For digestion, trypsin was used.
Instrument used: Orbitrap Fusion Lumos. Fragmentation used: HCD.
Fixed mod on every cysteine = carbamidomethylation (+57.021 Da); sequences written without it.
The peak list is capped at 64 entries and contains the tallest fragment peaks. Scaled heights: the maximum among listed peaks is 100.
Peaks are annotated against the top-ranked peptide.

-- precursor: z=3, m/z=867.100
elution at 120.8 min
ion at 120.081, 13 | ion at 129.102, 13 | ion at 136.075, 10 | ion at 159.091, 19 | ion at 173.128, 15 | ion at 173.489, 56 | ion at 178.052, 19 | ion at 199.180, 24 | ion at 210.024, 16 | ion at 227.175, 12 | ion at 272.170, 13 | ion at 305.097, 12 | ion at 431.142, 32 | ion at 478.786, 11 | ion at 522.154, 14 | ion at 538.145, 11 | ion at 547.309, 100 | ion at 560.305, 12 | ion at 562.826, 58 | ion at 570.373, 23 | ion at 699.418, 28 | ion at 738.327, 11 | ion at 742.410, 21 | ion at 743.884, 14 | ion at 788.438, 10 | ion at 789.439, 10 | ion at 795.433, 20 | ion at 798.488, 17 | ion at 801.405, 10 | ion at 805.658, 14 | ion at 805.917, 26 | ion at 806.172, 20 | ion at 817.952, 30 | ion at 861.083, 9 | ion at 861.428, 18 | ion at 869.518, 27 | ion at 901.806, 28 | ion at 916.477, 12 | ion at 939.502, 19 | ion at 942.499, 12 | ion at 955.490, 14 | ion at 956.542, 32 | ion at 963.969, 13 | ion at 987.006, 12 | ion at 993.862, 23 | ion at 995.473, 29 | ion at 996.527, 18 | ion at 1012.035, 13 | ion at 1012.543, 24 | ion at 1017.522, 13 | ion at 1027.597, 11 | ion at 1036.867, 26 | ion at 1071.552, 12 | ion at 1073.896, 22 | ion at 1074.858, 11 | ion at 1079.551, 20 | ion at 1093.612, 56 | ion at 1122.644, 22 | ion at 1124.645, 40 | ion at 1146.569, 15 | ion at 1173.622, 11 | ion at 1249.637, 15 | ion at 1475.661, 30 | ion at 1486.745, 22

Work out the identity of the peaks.
272.170 [y2], 570.373 [y5], 699.418 [y6], 798.488 [y7], 869.518 [y8], 956.542 [y9], 478.786 [y9++], 1027.597 [y10], 1124.645 [y11], 562.826 [y11++], 795.433 [b7], 942.499 [b8], 1071.552 [b9], 1475.661 [b12], 738.327 [b12++], 861.083 [precursor-H2O+++], 861.428 [precursor-NH3+++], 120.081 [immonium F]

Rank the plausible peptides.
ERPGLIEFEECDPASAVEGIKPR
Chance of being right: 0.99

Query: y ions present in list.
y2, y5, y6, y7, y8, y9, y10 and y11.